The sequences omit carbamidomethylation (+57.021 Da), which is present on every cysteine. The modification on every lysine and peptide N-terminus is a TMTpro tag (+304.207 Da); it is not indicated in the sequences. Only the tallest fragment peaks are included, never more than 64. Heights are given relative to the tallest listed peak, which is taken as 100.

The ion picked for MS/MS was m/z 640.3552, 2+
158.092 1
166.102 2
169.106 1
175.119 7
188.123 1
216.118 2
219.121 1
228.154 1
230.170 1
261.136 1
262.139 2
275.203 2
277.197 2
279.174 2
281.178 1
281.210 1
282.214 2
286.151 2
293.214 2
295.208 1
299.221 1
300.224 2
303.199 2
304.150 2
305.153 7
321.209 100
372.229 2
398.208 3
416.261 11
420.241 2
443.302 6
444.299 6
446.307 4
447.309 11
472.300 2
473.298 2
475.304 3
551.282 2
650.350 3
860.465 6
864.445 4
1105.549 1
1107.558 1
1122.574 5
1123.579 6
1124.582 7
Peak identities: y1-17 158.092; y1 175.119; y2-17 286.151; y3 416.261; b1 420.241; b2 551.282; b3 650.350; y7 860.465; b5 864.445
Best match: DMVVDIQR
ID confidence: firm, 99%
Not ruled out: n/a
Mods: only the fixed ones | Chemical formula: C48[13C]7H95N13[15N]2O17S | Theoretical neutral mass: 1278.6927 Da | Precursor error: +2.5 ppm | Intensity explained: 16% | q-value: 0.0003 | Source protein: Nuclear migration protein nudC (NUDC, Q9Y266) | Protein positions: 197-204 | Protein's organism: Homo sapiens | Observed mass: 1278.696 Da | Order not fixed by the main ion series: V4-D5, I6-Q7

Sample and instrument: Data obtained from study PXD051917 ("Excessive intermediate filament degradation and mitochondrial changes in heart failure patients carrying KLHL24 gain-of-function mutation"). Sample organism: Homo sapiens. Cardiomyocytes were lysed in SDS, reduced, alkylated, digested with trypsin, labelled with TMTpro, pooled and split into 20 high-pH fractions. FFPE heart tissue was digested label-free. Both were run on nanoLC C18 with Orbitrap Exploris 480 DDA. The peptides result from digestion with trypsin. The instrument was Orbitrap Exploris 480, and the fragmentation method was HCD.